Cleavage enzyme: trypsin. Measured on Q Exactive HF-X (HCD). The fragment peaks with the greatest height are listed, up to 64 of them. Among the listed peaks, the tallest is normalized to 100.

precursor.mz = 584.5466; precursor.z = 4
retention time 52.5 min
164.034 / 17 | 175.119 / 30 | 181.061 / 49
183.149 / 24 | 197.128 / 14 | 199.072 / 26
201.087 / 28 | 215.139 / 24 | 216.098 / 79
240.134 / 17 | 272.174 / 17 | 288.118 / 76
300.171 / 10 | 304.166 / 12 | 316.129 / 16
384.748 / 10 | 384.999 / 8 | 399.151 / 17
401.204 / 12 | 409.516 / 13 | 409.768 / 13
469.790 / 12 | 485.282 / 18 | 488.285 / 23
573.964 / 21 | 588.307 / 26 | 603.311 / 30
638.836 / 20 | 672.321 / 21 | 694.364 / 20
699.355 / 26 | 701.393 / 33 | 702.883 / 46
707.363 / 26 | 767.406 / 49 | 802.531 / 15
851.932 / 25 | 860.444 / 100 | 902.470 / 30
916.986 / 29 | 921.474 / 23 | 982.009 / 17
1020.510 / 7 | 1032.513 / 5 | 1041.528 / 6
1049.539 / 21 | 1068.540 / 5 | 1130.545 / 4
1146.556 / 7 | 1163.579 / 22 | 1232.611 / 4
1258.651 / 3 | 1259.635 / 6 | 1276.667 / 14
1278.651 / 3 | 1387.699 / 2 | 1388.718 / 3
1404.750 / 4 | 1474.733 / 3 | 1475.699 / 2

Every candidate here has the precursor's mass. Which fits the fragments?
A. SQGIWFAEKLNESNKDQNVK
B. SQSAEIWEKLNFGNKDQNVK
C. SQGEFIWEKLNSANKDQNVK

B - SQSAEIWEKLNFGNKDQNVK. Matches (b and y ions) = 4 for A, 15 for B and 4 for C.

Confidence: confident, 99%
Fragment matches:
* 199.07 = b2-NH3
* 201.09 = int(AE)
* 216.10 = b2
* 272.17 = int(IW-CO)
* 288.12 = int(SAE)
* 300.17 = int(IW)
* 316.13 = int(WE)
* 401.20 = int(SAEI)
* 488.29 = y4
* 573.96 = y14^3+
* 603.31 = y5
* 638.84 = y11^2+
* 694.36 = y12-NH3^2+
* 702.88 = y12^2+
* 707.36 = y18^3+
* 767.41 = y13^2+
* 851.93 = y14-NH3^2+
* 860.44 = y14^2+
* 902.47 = y8
* 916.99 = y15^2+
* 1032.51 = y9-NH3
* 1049.54 = y9
* 1146.56 = y10-NH3
* 1163.58 = y10
* 1258.65 = y11-H2O
* 1259.64 = y11-NH3
* 1276.67 = y11
* 1404.75 = y12